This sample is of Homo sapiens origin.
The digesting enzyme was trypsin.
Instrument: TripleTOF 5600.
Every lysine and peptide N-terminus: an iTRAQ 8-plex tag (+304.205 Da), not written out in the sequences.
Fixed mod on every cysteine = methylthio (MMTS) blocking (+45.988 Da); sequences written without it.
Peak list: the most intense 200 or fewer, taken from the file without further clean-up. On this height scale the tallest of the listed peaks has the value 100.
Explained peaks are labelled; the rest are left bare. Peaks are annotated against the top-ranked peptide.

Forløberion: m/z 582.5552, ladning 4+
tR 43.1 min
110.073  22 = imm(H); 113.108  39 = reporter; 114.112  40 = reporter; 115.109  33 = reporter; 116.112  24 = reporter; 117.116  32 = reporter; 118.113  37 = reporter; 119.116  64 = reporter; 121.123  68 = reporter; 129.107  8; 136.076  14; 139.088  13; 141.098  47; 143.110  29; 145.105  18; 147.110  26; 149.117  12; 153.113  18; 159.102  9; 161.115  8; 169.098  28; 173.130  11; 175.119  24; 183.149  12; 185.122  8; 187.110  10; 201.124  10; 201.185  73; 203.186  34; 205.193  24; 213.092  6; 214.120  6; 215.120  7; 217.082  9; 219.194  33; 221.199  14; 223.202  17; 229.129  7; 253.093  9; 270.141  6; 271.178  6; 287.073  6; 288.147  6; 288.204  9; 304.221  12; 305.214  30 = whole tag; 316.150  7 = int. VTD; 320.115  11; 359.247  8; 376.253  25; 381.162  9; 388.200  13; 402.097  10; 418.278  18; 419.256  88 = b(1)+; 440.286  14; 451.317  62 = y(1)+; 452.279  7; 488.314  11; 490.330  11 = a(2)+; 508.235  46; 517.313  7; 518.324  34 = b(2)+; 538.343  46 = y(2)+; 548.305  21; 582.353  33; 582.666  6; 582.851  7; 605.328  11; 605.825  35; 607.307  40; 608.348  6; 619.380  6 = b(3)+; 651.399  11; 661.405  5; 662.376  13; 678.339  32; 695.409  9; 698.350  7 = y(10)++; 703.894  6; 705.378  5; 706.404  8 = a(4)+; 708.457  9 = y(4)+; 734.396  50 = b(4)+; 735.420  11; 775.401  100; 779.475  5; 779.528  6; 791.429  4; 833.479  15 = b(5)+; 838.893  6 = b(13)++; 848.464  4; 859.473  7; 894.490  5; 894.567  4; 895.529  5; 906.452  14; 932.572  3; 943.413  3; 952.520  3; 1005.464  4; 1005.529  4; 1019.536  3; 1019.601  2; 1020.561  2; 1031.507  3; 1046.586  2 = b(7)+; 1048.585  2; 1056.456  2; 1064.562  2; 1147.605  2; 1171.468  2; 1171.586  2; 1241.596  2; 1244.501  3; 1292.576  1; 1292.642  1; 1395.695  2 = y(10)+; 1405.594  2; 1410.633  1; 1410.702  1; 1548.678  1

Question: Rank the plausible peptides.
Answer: NVTDVVNTCHDAGISK (high, 99%)

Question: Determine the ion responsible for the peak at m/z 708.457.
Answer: The identity of the m/z 708.457 peak is y(4)+: the last 4 residues (GISK), charge 1+.

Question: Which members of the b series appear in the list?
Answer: b1, b2, b3, b4, b5, b7 and b13.

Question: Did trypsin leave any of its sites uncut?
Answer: Zero missed sites.

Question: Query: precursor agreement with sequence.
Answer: Computed m/z 582.5540, giving +2.0 ppm error.